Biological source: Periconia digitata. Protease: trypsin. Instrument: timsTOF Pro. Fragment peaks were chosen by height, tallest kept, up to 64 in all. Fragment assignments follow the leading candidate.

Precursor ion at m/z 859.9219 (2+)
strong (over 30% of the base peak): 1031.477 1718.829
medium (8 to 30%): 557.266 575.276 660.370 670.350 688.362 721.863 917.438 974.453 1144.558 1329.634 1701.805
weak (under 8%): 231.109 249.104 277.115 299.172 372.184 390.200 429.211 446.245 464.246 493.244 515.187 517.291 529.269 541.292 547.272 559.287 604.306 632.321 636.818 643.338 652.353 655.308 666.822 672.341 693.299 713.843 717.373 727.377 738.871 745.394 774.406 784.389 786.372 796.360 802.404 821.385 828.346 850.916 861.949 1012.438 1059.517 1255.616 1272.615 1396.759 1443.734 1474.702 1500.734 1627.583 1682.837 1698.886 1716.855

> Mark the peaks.
277.115 b2+, 299.172 int. LGQ, 390.200 b3+, 429.211 b4-H2O+, 517.291 y5+, 557.266 b5-H2O+, 575.276 b5+, 632.321 y6+, 636.818 y13++, 660.370 a6+, 670.350 b6-H2O+, 688.362 b6+, 721.863 y15++, 727.377 b7-H2O+, 774.406 a8+, 784.389 b8-H2O+, 802.404 b8+, 850.916 p-H2O++, 917.438 y9+, 974.453 y10+, 1031.477 y11+, 1144.558 y12+, 1272.615 y13+, 1329.634 y14+, 1718.829 p+

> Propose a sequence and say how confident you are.
- EFLGQIGGPGMDAEVAK [confident, 99%]

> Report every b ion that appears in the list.
b2, b3, b5, b6 and b8.